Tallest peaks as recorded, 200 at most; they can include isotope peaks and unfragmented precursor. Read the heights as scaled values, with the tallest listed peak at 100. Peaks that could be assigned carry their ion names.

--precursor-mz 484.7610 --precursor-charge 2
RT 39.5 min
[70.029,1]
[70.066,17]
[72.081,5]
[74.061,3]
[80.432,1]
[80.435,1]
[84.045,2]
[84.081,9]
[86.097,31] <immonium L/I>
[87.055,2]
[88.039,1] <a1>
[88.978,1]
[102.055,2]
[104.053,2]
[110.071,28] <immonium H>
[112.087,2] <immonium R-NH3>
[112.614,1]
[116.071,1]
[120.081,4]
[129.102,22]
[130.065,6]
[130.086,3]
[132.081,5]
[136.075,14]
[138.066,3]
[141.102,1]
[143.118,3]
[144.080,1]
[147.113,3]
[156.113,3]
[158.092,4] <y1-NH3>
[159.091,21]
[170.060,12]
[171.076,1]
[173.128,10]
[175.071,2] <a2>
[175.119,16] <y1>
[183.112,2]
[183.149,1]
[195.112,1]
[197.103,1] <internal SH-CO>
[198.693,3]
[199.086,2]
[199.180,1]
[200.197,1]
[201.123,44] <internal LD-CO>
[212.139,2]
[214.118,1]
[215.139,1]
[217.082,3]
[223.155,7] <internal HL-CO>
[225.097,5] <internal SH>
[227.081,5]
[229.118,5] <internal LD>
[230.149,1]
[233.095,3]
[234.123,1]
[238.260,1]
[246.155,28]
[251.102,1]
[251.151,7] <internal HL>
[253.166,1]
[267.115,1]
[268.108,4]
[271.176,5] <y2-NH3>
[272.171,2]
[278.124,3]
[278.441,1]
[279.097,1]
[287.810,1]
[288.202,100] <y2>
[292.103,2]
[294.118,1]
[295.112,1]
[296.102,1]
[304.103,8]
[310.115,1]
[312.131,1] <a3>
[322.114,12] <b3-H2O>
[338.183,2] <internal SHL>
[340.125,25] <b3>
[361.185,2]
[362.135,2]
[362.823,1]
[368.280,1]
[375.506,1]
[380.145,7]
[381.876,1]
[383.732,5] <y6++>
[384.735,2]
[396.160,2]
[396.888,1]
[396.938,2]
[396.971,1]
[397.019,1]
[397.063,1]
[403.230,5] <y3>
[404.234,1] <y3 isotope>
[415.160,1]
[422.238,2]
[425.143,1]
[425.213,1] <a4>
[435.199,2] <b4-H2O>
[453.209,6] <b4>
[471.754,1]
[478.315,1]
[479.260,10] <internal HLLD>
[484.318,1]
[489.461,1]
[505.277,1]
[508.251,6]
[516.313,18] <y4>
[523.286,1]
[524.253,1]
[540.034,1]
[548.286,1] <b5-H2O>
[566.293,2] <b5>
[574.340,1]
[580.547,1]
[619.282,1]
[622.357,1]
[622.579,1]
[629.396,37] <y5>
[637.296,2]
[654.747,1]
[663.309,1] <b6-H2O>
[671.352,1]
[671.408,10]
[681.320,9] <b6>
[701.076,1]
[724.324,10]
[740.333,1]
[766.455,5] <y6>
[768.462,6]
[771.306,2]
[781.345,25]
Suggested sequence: DSHLLDIR
Estimated confidence: 99%
Precursor error: -1.3 ppm
Share of listed intensity explained: 53%
Bonds covered: 6 of 7
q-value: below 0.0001
Measured neutral mass: 967.507 Da
Order taken from the database: D1-S2
Likely also present: WGSEFDAR, 2+, precursor 484.22. Ions: y2 246.155, y3 361.185, y4 508.251, y5 637.296, y6 724.324, y7 781.345

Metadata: In terms of species, the sample is from Schistosoma mansoni. Recorded for this sample: material: esophageal fragment of adult worm; time: adult, 45 days after mouse infection. The protease used was trypsin. The peptides were measured on Q Exactive HF.